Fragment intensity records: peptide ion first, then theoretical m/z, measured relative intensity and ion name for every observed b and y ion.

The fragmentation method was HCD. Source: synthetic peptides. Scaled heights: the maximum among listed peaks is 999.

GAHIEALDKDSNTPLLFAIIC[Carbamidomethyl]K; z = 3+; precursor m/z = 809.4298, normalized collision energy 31
[129.066,51] (b2)
[147.113,270] (y1)
[266.125,999] (b3)
[307.143,615] (y2)
[379.209,327] (b4)
[420.228,319] (y3)
[508.251,291] (b5)
[525.764,68] (b10^2)
[533.312,118] (y4)
[537.823,209] (y9^2)
[569.280,110] (b11^2)
[579.289,228] (b6)
[604.349,195] (y5)
[626.302,103] (b12^2)
[676.826,145] (b13^2)
[692.373,221] (b7)
[746.397,82] (y13^2)
[751.417,364] (y6)
[781.894,183] (b15^2)
[807.400,175] (b8)
[810.445,906] (y14^2)
[838.436,180] (b16^2)
[864.501,239] (y7)
[867.958,106] (y15^2)
[911.970,90] (b17^2)
[924.500,152] (y16^2)
[947.489,203] (b18^2)
[977.585,89] (y8)
[1024.540,126] (y18^2)
[1074.638,619] (y9)
[1081.082,107] (y19^2)
[1352.644,104] (b13)

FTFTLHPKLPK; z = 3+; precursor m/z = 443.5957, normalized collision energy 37
[147.113,217] (y1)
[244.166,999] (y2)
[249.123,347] (b2)
[291.702,35] (y5^2)
[357.250,217] (y3)
[360.232,144] (y6^2)
[416.774,21] (y7^2)
[467.298,39] (y8^2)
[485.345,63] (y4)
[497.239,5] (b4)
[540.832,29] (y9^2)
[582.397,438] (y5)
[591.356,16] (y10^2)
[719.456,68] (y6)
[832.540,29] (y7)
[933.588,36] (y8)
[1080.656,3] (y9)

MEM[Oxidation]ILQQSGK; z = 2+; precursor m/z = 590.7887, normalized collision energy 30
[147.113,59] (y1)
[204.134,143] (y2)
[261.090,473] (b2)
[291.166,308] (y3)
[330.687,7] (y6^2)
[408.126,600] (b3)
[419.225,304] (y4)
[460.747,150] (y8^2)
[521.210,184] (b4)
[525.268,64] (y9^2)
[547.283,502] (y5)
[634.294,51] (b5)
[660.367,999] (y6)
[762.352,35] (b6)
[773.452,706] (y7)
[890.411,9] (b7)
[920.487,599] (y8)
[1049.530,179] (y9)

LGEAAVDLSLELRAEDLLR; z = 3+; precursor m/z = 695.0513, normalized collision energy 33
[171.113,357] (b2)
[175.119,223] (y1)
[288.203,41] (y2)
[300.155,283] (b3)
[371.193,153] (b4)
[401.287,340] (y3)
[442.230,108] (b5)
[493.293,121] (y8^2)
[516.314,57] (y4)
[614.356,62] (y10^2)
[657.872,267] (y11^2)
[714.414,559] (y12^2)
[771.928,999] (y13^2)
[821.462,997] (y14^2)
[856.441,118] (b9)
[856.981,911] (y15^2)
[892.499,918] (y16^2)
[957.021,189] (y17^2)
[985.531,753] (y18^2)

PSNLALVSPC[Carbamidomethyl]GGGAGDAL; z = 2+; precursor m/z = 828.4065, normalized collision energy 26
[203.139,53] (y2)
[299.135,72] (b3)
[412.219,105] (b4)
[483.256,215] (b5)
[596.340,340] (b6)
[617.289,28] (y8)
[695.409,507] (b7)
[777.320,32] (y9)
[782.441,165] (b8)
[874.372,487] (y10)
[961.404,999] (y11)
[1060.473,57] (y12)
[1281.626,20] (b14)
[1453.674,52] (b16)

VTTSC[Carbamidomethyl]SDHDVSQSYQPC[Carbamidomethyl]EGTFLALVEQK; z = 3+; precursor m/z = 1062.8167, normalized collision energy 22
[275.171,62] (y2)
[404.214,133] (y3)
[503.282,107] (y4)
[616.366,38] (y5)
[687.404,84] (y6)
[702.788,157] (b13^2)
[746.379,999] (y13^2)
[784.320,113] (b14^2)
[800.488,22] (y7)
[810.409,146] (y14^2)
[848.349,520] (b15^2)
[891.940,28] (y15^2)
[935.456,35] (y16^2)
[947.556,76] (y8)
[1102.447,122] (b10)
[1105.625,132] (y10)
[1120.447,29] (b20^2)
[1189.479,28] (b11)
[1234.668,34] (y11)
[1286.042,86] (b23^2)
[1317.538,99] (b12)
[1342.584,68] (b24^2)
[1392.118,71] (b25^2)
[1394.698,24] (y12)
[1404.570,57] (b13)
[1491.751,698] (y13)
[1567.633,117] (b14)
[1619.810,38] (y14)
[1695.692,306] (b15)

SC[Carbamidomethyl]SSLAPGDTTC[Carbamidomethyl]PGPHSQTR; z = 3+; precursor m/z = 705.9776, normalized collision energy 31
[175.119,50] (y1)
[248.070,172] (b2)
[276.167,54] (y2)
[335.102,42] (b3)
[363.188,14] (y6^2)
[404.225,14] (y3)
[422.134,11] (b4)
[440.225,47] (y8^2)
[491.257,71] (y4)
[535.218,33] (b5)
[606.255,40] (b6)
[621.288,72] (y11^2)
[678.802,16] (y12^2)
[707.312,75] (y13^2)
[725.369,65] (y6)
[755.839,999] (y14^2)
[791.357,308] (y15^2)
[847.899,38] (y16^2)
[879.443,401] (y8)
[891.415,59] (y17^2)
[934.931,52] (y18^2)
[1039.474,102] (y9)
[1140.521,50] (y10)
[1241.569,22] (y11)
[1510.670,44] (y14)

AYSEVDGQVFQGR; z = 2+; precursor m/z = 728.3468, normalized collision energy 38
[175.119,140] (y1)
[232.140,196] (y2)
[235.108,449] (b2)
[322.140,182] (b3)
[360.199,154] (y3)
[451.182,41] (b4)
[503.259,12] (y9^2)
[507.267,327] (y4)
[606.336,167] (y5)
[734.394,83] (y6)
[791.416,792] (y7)
[906.443,999] (y8)
[1005.511,326] (y9)
[1134.554,59] (y10)
[1221.586,155] (y11)

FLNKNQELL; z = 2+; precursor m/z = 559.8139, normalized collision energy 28
[132.102,218] (y1)
[245.186,361] (y2)
[261.160,408] (b2)
[373.203,113] (b6^2)
[374.229,19] (y3)
[375.203,77] (b3)
[437.725,514] (b7^2)
[486.280,48] (y8^2)
[494.267,88] (b8^2)
[502.287,11] (y4)
[503.298,36] (b4)
[616.330,23] (y5)
[617.341,63] (b5)
[744.425,105] (y6)
[745.399,229] (b6)
[858.468,806] (y7)
[874.442,999] (b7)
[971.552,102] (y8)
[987.526,184] (b8)

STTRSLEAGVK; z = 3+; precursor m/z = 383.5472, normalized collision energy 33
[147.113,999] (y1)
[189.087,200] (b2)
[223.622,21] (b4^2)
[246.181,176] (y2)
[267.138,12] (b5^2)
[303.203,271] (y3)
[374.240,464] (y4)
[446.236,98] (b4)
[480.777,765] (y9^2)
[503.282,217] (y5)
[531.301,351] (y10^2)
[533.268,114] (b5)
[616.366,31] (y6)
[646.352,85] (b6)
[703.398,83] (y7)
[775.394,55] (b7)
[903.453,32] (b9)

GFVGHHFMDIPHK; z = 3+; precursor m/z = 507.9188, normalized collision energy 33
[147.113,632] (y1)
[191.116,66] (y3^2)
[205.097,609] (b2)
[284.172,271] (y2)
[304.166,64] (b3)
[381.224,757] (y3)
[494.309,331] (y4)
[498.246,93] (b5)
[512.755,387] (y8^2)
[514.724,164] (b9^2)
[581.285,285] (y9^2)
[609.336,220] (y5)
[609.795,647] (y10^2)
[635.305,175] (b6)
[659.330,999] (y11^2)
[688.322,104] (b12^2)
[740.376,168] (y6)
[887.444,306] (y7)
[1024.503,259] (y8)